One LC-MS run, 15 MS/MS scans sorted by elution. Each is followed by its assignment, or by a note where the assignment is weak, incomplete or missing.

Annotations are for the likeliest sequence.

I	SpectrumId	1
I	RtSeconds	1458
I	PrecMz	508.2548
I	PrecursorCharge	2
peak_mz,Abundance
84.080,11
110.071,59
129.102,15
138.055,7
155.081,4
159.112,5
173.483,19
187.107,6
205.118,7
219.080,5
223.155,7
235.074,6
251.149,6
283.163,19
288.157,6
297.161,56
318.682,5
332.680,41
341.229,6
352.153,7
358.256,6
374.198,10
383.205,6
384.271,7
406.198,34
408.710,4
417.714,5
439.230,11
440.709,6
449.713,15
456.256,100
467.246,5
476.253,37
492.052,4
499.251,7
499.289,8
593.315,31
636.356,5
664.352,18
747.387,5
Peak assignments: 205.118 is y2; 352.153 is y3; 341.229 is b3; 456.256 is b4; 593.315 is b5; 297.161 is b5^2; 664.352 is b6; 332.680 is b6^2; 406.198 is b7^2; 449.713 is b8^2; 187.107 is y2-H2O; 439.230 is b4-NH3; 288.157 is b5-H2O^2; 747.387 is b7-CH4SO; 440.709 is b8-H2O^2; 636.356 is a6; 476.253 is p-CH4SO^2; 499.251 is p-H2O^2; 219.080 is internal-AM[Oxidation]; 235.074 is internal-M[Oxidation]S; 110.071 is H immonium
Ranked matches:
1. RALDHAM[Oxidation]SV, 0.99
Mods: oxidation on M7
Calculated monoisotopic mass: 1014.4917 Da
Residues whose order the peaks leave open: R1-L3

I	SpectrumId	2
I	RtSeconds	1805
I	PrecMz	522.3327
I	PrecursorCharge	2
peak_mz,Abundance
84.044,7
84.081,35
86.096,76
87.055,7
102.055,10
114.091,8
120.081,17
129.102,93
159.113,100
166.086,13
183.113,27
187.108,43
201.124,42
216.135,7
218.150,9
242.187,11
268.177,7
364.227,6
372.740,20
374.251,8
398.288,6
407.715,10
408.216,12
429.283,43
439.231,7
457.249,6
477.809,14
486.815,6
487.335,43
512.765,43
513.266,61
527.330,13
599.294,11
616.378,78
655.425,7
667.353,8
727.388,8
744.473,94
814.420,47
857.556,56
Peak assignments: 218.150 is y2; 374.251 is y3; 487.335 is y4; 616.378 is y5; 744.473 is y6; 372.740 is y6^2; 857.556 is y7; 429.283 is y7^2; 187.108 is b2; 477.809 is b8^2; 201.124 is y2-NH3; 364.227 is y6-NH3^2; 159.113 is a2; 242.187 is internal-IK; 398.288 is internal-LRK; 527.330 is internal-KELR; 84.044 is E-H2O immonium; 84.081 is K-NH3 immonium; 86.096 is L/I immonium; 102.055 is E immonium
Ranked matches:
1. SVIKELRKA, 0.99
Mods: none
Calculated monoisotopic mass: 1042.6499 Da
Residues whose order the peaks leave open: S1-V2

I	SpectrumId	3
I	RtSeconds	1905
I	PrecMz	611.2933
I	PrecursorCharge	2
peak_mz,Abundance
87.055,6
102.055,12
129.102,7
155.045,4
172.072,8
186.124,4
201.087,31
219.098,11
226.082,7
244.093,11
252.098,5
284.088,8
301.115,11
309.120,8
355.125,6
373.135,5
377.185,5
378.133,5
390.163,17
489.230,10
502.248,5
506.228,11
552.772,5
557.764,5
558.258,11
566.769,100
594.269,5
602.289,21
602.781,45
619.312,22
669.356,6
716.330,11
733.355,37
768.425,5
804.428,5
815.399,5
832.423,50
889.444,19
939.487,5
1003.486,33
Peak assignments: 219.098 is y2; 390.163 is y4; 489.230 is y5; 377.185 is b3; 506.228 is b4; 619.312 is b5; 733.355 is b6; 832.423 is b7; 889.444 is b8; 1003.486 is b9; 502.248 is b9^2; 566.769 is b10^2; 201.087 is y2-H2O; 373.135 is y4-NH3; 669.356 is b6-CH4SO; 716.330 is b6-NH3; 768.425 is b7-CH4SO; 815.399 is b7-NH3; 939.487 is b9-CH4SO; 557.764 is b10-H2O^2; 558.258 is b10-NH3^2; 804.428 is a7; 602.289 is p-H2O^2; 602.781 is p-NH3^2; 172.072 is internal-GN; 226.082 is internal-NE-H2O; 244.093 is internal-NE; 301.115 is internal-GNE; 378.133 is internal-TM[Oxidation]E; 87.055 is N immonium; 102.055 is E immonium
Ranked matches:
1. KTM[Oxidation]ELNVGNEA, 0.99
Mods: oxidation on M3
Calculated monoisotopic mass: 1220.5707 Da
Residues whose order the peaks leave open: K1-M3

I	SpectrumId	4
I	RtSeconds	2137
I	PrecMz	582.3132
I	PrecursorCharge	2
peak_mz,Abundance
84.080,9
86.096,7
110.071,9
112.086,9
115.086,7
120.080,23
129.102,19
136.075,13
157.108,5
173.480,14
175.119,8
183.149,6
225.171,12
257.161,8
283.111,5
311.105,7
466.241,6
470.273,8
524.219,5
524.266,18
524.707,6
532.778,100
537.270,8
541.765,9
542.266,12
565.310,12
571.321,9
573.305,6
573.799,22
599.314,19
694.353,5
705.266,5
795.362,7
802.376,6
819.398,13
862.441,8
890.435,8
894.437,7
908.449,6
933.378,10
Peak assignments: 565.310 is y5; 694.353 is y6; 894.437 is y8; 470.273 is b4; 599.314 is b5; 819.398 is b7; 890.435 is b8; 257.161 is y2-NH3; 802.376 is b7-NH3; 571.321 is a5; 862.441 is a8; 573.305 is p-H2O^2; 573.799 is p-NH3^2; 86.096 is L/I immonium; 112.086 is R-NH3 immonium; 136.075 is Y immonium
Ranked matches:
1. RLAEEYGARV, 0.99
Mods: none
Calculated monoisotopic mass: 1162.6095 Da
Residues whose order the peaks leave open: R1-L2, A3-E4, Y6-G7, R9-V10

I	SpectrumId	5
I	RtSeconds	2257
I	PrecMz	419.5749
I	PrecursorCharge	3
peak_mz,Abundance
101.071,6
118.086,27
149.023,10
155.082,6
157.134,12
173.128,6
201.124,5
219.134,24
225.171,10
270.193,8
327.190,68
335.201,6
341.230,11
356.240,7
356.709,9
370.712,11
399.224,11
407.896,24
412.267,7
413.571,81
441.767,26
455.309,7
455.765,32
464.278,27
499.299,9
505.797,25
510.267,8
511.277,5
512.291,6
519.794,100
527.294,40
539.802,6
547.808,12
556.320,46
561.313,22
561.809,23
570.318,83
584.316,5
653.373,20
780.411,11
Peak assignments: 118.086 is y1; 219.134 is y2; 270.193 is b2; 341.230 is b3; 412.267 is b4; 527.294 is b5; 584.316 is b6; 370.712 is b7^2; 399.224 is b8^2; 455.765 is b9^2; 519.794 is b10^2; 570.318 is b11^2; 201.124 is y2-H2O; 356.709 is y7-H2O^2; 510.267 is b5-NH3; 780.411 is b8-NH3; 511.277 is b10-NH3^2; 561.313 is b11-H2O^2; 561.809 is b11-NH3^2; 499.299 is a5; 556.320 is a6; 413.571 is p-H2O^3; 101.071 is Q immonium
Ranked matches:
1. RLAADGRGLQTV, 0.99
Mods: none
Calculated monoisotopic mass: 1255.6997 Da
Residues whose order the peaks leave open: R1-L2

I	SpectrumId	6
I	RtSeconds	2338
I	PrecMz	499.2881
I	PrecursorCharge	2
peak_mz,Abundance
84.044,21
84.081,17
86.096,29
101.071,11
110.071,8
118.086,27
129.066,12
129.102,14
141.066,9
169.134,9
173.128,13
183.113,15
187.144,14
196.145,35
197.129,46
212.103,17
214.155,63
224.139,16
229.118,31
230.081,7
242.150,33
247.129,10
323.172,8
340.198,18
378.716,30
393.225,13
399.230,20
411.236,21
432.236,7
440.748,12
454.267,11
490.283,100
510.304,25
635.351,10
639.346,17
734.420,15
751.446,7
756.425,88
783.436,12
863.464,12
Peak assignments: 118.086 is y1; 247.129 is y2; 756.425 is y7; 378.716 is y7^2; 242.150 is b2; 751.446 is b7; 440.748 is b8^2; 229.118 is y2-H2O; 224.139 is b2-H2O; 635.351 is b6-NH3; 734.420 is b7-NH3; 863.464 is b8-NH3; 432.236 is b8-NH3^2; 101.071 is a1; 214.155 is a2; 490.283 is p-H2O^2; 212.103 is internal-PN; 340.198 is internal-PNK; 411.236 is internal-PNKA; 510.304 is internal-PNKAV; 639.346 is internal-PNKAVE; 84.044 is E-H2O immonium; 84.081 is K-NH3 immonium; 86.096 is L/I immonium
Ranked matches:
1. QLPNKAVEV, 0.90
Mods: none
Calculated monoisotopic mass: 996.5604 Da
Residues whose order the peaks leave open: Q1-L2, P3-V7

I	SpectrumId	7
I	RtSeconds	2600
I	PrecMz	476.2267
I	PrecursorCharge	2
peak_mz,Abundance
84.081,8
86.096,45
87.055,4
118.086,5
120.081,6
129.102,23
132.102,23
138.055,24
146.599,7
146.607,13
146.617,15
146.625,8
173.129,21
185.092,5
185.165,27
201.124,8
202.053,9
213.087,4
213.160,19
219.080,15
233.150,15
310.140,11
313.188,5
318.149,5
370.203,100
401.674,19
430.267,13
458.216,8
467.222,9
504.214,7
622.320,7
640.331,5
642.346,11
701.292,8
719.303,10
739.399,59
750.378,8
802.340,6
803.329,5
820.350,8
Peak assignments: 132.102 is y1; 233.150 is y2; 219.080 is b2; 318.149 is b3; 504.214 is b5; 719.303 is b7; 820.350 is b8; 701.292 is b7-H2O; 802.340 is b8-H2O; 803.329 is b8-NH3; 467.222 is p-H2O^2; 86.096 is L/I immonium; 87.055 is N immonium
Ranked matches:
1. AM[Oxidation]VGENTTL, 0.99
Mods: oxidation on M2
Calculated monoisotopic mass: 950.4379 Da
Residues whose order the peaks leave open: A1-M2, G4-E5, N6-T7

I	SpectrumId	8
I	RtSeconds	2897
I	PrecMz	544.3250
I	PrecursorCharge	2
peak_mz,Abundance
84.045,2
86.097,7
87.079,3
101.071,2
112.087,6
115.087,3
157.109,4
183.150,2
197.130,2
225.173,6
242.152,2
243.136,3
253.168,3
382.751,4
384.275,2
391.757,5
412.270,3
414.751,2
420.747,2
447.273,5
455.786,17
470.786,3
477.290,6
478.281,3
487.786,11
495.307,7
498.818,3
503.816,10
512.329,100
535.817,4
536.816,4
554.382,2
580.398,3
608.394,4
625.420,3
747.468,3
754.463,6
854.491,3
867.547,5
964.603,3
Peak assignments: -
Ranked matches: not identified

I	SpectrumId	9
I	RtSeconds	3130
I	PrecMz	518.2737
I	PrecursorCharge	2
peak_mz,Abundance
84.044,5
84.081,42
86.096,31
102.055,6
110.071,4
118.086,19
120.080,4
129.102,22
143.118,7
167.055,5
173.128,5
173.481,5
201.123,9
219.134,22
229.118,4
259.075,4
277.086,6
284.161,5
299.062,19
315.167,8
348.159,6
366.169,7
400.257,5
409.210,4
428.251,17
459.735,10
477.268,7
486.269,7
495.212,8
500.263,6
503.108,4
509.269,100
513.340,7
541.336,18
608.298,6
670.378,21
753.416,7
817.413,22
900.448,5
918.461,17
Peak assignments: 118.086 is y1; 219.134 is y2; 366.169 is y3; 495.212 is y4; 608.298 is y5; 315.167 is b3; 428.251 is b4; 541.336 is b5; 670.378 is b6; 817.413 is b7; 409.210 is b7^2; 918.461 is b8; 459.735 is b8^2; 201.123 is y2-H2O; 348.159 is y3-H2O; 753.416 is b7-CH4SO; 900.448 is b8-H2O; 400.257 is a4; 513.340 is a5; 509.269 is p-H2O^2; 229.118 is internal-DI; 259.075 is internal-EM[Oxidation]-H2O; 277.086 is internal-EM[Oxidation]; 84.044 is E-H2O immonium; 84.081 is K-NH3 immonium; 86.096 is L/I immonium; 102.055 is E immonium
Ranked matches:
1. KADILEM[Oxidation]TV, 0.99
Mods: oxidation on M7
Calculated monoisotopic mass: 1034.5318 Da
Residues whose order the peaks leave open: K1-D3

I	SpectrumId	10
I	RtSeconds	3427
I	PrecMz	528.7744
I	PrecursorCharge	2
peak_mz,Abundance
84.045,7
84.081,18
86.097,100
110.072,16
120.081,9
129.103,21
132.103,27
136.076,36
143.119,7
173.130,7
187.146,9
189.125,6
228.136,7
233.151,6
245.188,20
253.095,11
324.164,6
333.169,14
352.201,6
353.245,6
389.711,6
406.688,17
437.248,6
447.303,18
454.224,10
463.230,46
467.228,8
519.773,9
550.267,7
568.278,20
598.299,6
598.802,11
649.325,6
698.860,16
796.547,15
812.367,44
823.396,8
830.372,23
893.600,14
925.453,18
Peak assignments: 132.103 is y1; 245.188 is y2; 352.201 is b3; 467.228 is b4; 568.278 is b5; 333.169 is b6^2; 812.367 is b7; 406.688 is b7^2; 925.453 is b8; 463.230 is b8^2; 550.267 is b5-H2O; 324.164 is b6-H2O^2; 454.224 is b8-H2O^2; 187.146 is a2; 519.773 is p-H2O^2; 253.095 is internal-HD; 86.097 is L/I immonium; 110.072 is H immonium
Ranked matches:
1. TIHDTPM[Oxidation]LL, 0.99
Mods: oxidation on M7
Calculated monoisotopic mass: 1055.5321 Da
Residues whose order the peaks leave open: T1-H3

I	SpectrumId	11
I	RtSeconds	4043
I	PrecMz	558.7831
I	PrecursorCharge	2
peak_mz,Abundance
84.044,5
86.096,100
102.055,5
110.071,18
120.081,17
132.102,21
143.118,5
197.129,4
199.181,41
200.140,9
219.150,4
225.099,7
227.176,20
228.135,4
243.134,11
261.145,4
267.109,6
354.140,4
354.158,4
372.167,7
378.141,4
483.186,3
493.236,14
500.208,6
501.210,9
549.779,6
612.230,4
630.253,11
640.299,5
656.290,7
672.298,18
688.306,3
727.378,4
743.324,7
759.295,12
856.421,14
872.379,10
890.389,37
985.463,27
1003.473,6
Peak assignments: 132.102 is y1; 261.145 is y2; 656.290 is y5; 743.324 is y6; 372.167 is y6^2; 890.389 is y7; 1003.473 is y8; 227.176 is b2; 727.378 is b6; 856.421 is b7; 985.463 is b8; 493.236 is b8^2; 243.134 is y2-H2O; 872.379 is y7-H2O; 199.181 is a2; 549.779 is p-H2O^2; 225.099 is internal-SH; 267.109 is internal-HE; 354.140 is internal-SHE; 483.186 is internal-SHEE; 501.210 is internal-FSHE; 84.044 is E-H2O immonium; 86.096 is L/I immonium; 102.055 is E immonium; 110.071 is H immonium; 120.081 is F immonium
Ranked matches:
1. LLFSHEEEL, 0.99
Mods: none
Calculated monoisotopic mass: 1115.5499 Da
Residues whose order the peaks leave open: H5-E6

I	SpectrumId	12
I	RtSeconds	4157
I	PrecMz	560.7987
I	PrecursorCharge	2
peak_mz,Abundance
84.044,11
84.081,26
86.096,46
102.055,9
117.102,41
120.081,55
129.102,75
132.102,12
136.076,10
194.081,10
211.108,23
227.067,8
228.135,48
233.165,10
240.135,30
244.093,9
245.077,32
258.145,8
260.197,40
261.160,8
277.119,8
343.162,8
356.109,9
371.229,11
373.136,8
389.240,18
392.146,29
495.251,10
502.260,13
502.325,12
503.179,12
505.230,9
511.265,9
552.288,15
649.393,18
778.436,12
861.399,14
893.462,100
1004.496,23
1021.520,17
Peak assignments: 132.102 is y1; 260.197 is y2; 389.240 is y3; 502.325 is y4; 649.393 is y5; 778.436 is y6; 893.462 is y7; 1021.520 is y8; 511.265 is y8^2; 228.135 is b2; 343.162 is b3; 861.399 is b7; 495.251 is b8^2; 371.229 is y3-H2O; 1004.496 is y8-NH3; 502.260 is y8-H2O^2; 211.108 is b2-NH3; 552.288 is p-NH3^2; 227.067 is internal-DE-H2O; 233.165 is internal-FL-CO; 240.135 is internal-EK-H2O; 244.093 is internal-QD; 245.077 is internal-DE; 258.145 is internal-EK; 261.160 is internal-FL; 277.119 is internal-EF; 373.136 is internal-QDE; 392.146 is internal-DEF; 505.230 is internal-DEFL; 84.044 is E-H2O immonium; 84.081 is K-NH3 immonium; 86.096 is L/I immonium; 102.055 is E immonium; 120.081 is F immonium
Ranked matches:
1. VQDEFLEKL, 0.99
Mods: none
Calculated monoisotopic mass: 1119.5812 Da
Residues whose order the peaks leave open: none

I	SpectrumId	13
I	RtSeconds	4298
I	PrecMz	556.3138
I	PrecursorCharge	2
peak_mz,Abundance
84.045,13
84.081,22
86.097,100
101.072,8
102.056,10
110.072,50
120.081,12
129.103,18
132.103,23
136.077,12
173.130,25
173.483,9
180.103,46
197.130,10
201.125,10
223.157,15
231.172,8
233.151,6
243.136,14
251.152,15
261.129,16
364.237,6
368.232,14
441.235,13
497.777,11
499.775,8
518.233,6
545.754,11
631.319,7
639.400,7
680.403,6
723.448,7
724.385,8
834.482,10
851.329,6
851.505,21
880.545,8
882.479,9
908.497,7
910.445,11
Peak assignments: 231.172 is y2; 368.232 is y3; 723.448 is y6; 851.505 is y7; 499.775 is y8^2; 261.129 is b2; 518.233 is b4; 631.319 is b5; 441.235 is b7^2; 497.777 is b8^2; 834.482 is y7-NH3; 197.130 is b2-CH4SO; 680.403 is b6-CH4SO; 223.157 is internal-LH-CO; 243.136 is internal-EL; 251.152 is internal-LH; 364.237 is internal-LLH; 84.045 is E-H2O immonium; 86.097 is L/I immonium; 101.072 is Q immonium; 102.056 is E immonium; 110.072 is H immonium
Ranked matches:
1. IM[Oxidation]QELLHIV, 0.99
Mods: oxidation on M2
Calculated monoisotopic mass: 1110.6107 Da
Residues whose order the peaks leave open: none

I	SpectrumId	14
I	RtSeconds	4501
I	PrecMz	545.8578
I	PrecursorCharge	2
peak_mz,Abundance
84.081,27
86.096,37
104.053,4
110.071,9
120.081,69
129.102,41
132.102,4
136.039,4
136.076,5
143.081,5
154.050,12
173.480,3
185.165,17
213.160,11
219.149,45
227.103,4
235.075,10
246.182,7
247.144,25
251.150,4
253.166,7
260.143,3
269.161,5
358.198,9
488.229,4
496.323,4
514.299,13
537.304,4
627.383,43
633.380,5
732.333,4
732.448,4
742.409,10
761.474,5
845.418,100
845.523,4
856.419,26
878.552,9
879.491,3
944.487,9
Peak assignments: 246.182 is y2; 878.552 is y7; 496.323 is y8^2; 213.160 is b2; 732.448 is b6; 185.165 is a2; 84.081 is K-NH3 immonium; 86.096 is L/I immonium; 104.053 is M immonium; 120.081 is F immonium
Ranked matches:
1. VLMKLFIKV, 0.98
Mods: none
Calculated monoisotopic mass: 1089.6984 Da
Residues whose order the peaks leave open: M3-F6, K8-V9
Apparently also in the isolation window: FVCDIRPEI [z=2] - 132.102 is y1; 247.144 is b2; 358.198 is y3; 514.299 is y4; 627.383 is y5; 742.409 is y6; 845.418 is y7; 944.487 is y8

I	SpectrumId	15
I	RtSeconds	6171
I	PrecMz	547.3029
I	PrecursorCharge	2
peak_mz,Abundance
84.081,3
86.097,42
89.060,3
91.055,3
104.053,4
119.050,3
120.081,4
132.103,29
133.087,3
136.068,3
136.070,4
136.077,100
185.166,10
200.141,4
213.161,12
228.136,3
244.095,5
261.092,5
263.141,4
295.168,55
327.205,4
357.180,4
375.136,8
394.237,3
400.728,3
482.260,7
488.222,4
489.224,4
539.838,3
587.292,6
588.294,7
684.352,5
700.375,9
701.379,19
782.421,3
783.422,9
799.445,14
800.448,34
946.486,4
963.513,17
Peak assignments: 132.103 is y1; 295.168 is y2; 394.237 is y3; 213.161 is b2; 587.292 is b5; 700.375 is b6; 799.445 is b7; 782.421 is b7-NH3; 185.166 is a2; 200.141 is internal-NI-CO; 228.136 is internal-NI; 244.095 is internal-EN; 261.092 is internal-ME; 263.141 is internal-VY; 327.205 is internal-NIV; 357.180 is internal-ENI; 375.136 is internal-MEN; 488.222 is internal-LMEN; 86.097 is L/I immonium; 104.053 is M immonium; 136.077 is Y immonium
Ranked matches:
1. VLMENIVYL, 0.99
Mods: none
Calculated monoisotopic mass: 1092.5889 Da
Residues whose order the peaks leave open: V1-L2, M3-N5

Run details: Source species: Homo sapiens. Recorded for this sample: run type: fraction series; strain: SK-N-MC expressing HLA-A*02:01; material: cells; health: Ewing sarcoma; treatment: interferon gamma; dose: 100 IU/mL; time: 24 h; extract: HLA class I peptides (bb7.2 immunoprecipitation); fraction: 4. Proteolytic digestion was not part of the sample preparation. Mass spectrometer: Orbitrap Fusion. Fragmentation method: HCD.